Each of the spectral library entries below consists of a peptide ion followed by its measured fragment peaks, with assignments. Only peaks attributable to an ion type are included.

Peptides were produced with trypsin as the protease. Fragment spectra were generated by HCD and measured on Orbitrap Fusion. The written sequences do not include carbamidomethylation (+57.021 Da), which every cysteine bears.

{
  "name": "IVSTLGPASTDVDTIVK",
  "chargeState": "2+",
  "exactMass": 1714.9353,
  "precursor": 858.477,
  "msms": {"143.117": [11, "internal LG-28"], "147.112": [30, "y_1"], "169.096": [12, "internal PA"], "171.112": [14, "internal LG"], "185.163": [63, "a_2"], "187.106": [10, "internal VS"], "187.143": [14, "internal TL-28"], "197.127": [18, "internal TL-18"], "213.158": [70, "b_2"], "215.138": [16, "internal TL"], "226.117": [10, "internal GPA"], "246.179": [13, "y_2"], "282.179": [19, "b_3-18"], "300.190": [13, "b_3"], "359.190": [13, "internal STLG"], "383.227": [57, "b_4-18"], "401.237": [20, "b_4"], "460.310": [20, "y_4"], "575.337": [13, "y_5"], "674.402": [11, "y_6"], "890.477": [16, "y_8"], "977.507": [30, "y_9"], "1031.515": [15, "y_10-17"], "1145.598": [69, "y_11"], "1202.619": [100, "y_12"], "1315.705": [16, "y_13"], "1503.783": [10, "y_15"]}
}
Match probability: 0.99

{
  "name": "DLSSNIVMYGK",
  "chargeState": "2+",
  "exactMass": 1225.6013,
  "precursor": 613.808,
  "msms": {"129.101": [11, "y_1-18"], "130.085": [3, "y_1-17"], "136.075": [20, "Y immonium"], "147.112": [8, "y_1"], "185.164": [11, "internal IV-28"], "186.123": [4, "y_2-18"], "200.138": [4, "internal NI-28"], "201.122": [100, "a_2"], "204.133": [15, "y_2"], "213.158": [5, "internal IV"], "228.133": [4, "internal NI"], "229.117": [29, "b_2"], "289.113": [3, "internal SSN"], "298.138": [5, "b_3-18"], "316.149": [6, "b_3"], "327.201": [5, "internal NIV"], "367.196": [17, "y_3"], "402.197": [4, "internal LSSN"], "498.236": [16, "y_4"], "597.304": [18, "y_5"], "710.387": [7, "y_6"], "824.430": [9, "y_7"], "911.461": [13, "y_8"], "998.491": [36, "y_9"]}
}
Match probability: 0.99

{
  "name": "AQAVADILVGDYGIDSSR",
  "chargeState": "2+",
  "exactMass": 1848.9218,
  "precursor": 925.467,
  "msms": {"175.119": [43, "y_1"], "200.103": [40, "b_2"], "242.150": [21, "internal AVA"], "271.140": [66, "b_3"], "300.156": [22, "internal ADI"], "349.183": [29, "y_3"], "424.219": [15, "b_5-17"], "556.273": [20, "b_6"], "797.380": [44, "y_7"], "969.429": [100, "y_9"], "1068.496": [60, "y_10"], "1181.579": [64, "y_11"], "1277.629": [16, "y_12-17"], "1278.635": [19, "y_12-17 isotope"], "1409.693": [29, "y_13"], "1480.720": [31, "y_14"]}
}
Match probability: 0.99

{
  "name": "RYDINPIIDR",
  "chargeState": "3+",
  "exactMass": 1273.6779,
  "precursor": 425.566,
  "msms": {"136.075": [38, "Y immonium"], "158.091": [8, "y_1-17"], "175.118": [72, "y_1"], "183.148": [26, "internal PI-28"], "201.122": [15, "internal DI-28"], "211.143": [10, "internal PI"], "229.117": [7, "internal DI"], "273.118": [10, "y_2-17"], "290.144": [12, "y_2"], "307.185": [13, "y_5^2"], "320.170": [8, "b_2"], "403.227": [72, "y_3"], "418.169": [6, "b_3-17"], "435.196": [100, "b_3"], "516.311": [31, "y_4"], "548.279": [29, "b_4"], "613.363": [43, "y_5"], "634.326": [7, "a_5"], "662.321": [57, "b_5"]}
}
Match probability: 0.99